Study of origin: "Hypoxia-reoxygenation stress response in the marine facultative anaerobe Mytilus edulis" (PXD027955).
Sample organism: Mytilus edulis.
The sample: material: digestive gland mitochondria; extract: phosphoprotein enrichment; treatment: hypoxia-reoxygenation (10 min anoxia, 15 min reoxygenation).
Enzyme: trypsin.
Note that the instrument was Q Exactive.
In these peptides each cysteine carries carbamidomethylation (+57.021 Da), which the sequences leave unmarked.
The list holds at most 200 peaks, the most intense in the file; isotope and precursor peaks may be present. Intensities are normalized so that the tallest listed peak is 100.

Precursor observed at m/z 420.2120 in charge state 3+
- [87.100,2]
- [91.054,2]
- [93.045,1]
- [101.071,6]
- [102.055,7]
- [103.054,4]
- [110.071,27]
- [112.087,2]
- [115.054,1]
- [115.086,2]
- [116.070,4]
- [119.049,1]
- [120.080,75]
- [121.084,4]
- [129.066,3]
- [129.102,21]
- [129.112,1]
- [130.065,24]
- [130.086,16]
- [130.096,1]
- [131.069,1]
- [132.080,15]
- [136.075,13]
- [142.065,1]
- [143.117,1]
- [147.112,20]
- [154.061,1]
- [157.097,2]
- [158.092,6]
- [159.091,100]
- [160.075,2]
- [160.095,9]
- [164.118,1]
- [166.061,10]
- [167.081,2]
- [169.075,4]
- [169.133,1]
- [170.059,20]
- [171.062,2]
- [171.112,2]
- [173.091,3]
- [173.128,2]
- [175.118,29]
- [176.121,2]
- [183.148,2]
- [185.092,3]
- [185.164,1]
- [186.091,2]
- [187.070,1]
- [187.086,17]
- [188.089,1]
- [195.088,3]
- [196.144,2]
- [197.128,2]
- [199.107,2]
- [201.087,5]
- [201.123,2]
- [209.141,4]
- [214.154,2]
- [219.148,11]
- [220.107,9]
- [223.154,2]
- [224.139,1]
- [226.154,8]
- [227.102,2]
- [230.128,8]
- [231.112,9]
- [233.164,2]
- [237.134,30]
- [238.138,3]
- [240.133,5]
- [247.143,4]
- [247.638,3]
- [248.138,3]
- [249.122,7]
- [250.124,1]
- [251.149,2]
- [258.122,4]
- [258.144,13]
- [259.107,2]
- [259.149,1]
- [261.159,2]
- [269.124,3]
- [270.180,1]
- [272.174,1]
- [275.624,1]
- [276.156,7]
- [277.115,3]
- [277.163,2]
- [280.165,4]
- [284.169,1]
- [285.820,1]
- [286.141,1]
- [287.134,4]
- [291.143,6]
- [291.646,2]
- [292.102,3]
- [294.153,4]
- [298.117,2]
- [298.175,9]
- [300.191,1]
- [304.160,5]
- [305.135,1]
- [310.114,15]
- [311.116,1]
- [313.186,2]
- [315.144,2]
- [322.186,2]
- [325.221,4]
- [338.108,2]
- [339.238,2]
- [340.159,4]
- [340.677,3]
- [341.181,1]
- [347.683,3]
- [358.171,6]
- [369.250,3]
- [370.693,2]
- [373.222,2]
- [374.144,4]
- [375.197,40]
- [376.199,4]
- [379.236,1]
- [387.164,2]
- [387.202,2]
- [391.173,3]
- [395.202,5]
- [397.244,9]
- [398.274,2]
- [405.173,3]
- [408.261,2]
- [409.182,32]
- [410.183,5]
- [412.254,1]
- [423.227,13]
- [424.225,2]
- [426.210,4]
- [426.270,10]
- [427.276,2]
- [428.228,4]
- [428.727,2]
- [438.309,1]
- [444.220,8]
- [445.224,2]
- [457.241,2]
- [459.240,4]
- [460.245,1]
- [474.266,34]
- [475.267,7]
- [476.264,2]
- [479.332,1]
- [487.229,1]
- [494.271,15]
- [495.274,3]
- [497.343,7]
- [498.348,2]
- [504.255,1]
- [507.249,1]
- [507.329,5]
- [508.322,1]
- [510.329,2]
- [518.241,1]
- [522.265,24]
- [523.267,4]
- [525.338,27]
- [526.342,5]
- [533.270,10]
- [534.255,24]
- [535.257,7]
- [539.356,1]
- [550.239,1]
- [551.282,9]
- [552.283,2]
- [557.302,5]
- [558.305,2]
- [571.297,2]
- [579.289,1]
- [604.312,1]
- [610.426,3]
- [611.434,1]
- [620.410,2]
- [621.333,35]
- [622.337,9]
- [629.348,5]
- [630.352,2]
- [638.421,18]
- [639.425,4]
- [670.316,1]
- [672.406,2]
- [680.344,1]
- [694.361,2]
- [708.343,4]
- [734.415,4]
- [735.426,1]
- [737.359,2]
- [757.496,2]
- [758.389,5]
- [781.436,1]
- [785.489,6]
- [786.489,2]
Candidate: VHGDIWQFEK - 99%
Chemical formula: C59H83N15O16
Calculated monoisotopic mass: 1257.6142 Da
Precursor mass error: -0.0 ppm
Cleavages seen: 8 of 9
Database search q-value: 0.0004
Protein match: Large ribosomal subunit protein mL49 (MEDL_61967, A0A8S3UYR2)
Residues: 132-141
Taxon: Mytilus edulis
Ions assigned: {"147.112": "y1+", "276.156": "y2+", "423.227": "y3+", "551.282": "y4+", "737.359": "y5+", "237.134": "b2+", "294.153": "b3+", "409.182": "b4+", "522.265": "b5+", "708.343": "b6+", "129.102": "y1-H2O+", "130.086": "y1-NH3+", "258.144": "y2-H2O+", "533.270": "y4-H2O+", "534.255": "y4-NH3+", "391.173": "b4-H2O+", "504.255": "b5-H2O+", "209.141": "a2+", "494.271": "a5+", "680.344": "a6+", "286.141": "int(GDI)", "310.114": "int(HGD)", "387.164": "int(QFE-H2O)", "405.173": "int(QFE)", "428.228": "int(IWQ)", "101.071": "imm(Q)", "102.055": "imm(E)", "110.071": "imm(H)", "120.080": "imm(F)", "159.091": "imm(W)", "121.084": "imm(F) isotope", "160.095": "imm(W) isotope", "238.138": "b2+ isotope", "259.149": "y2-H2O+ isotope", "311.116": "int(HGD) isotope", "410.183": "b4+ isotope", "495.274": "a5+ isotope", "523.267": "b5+ isotope", "535.257": "y4-NH3+ isotope", "552.283": "y4+ isotope"}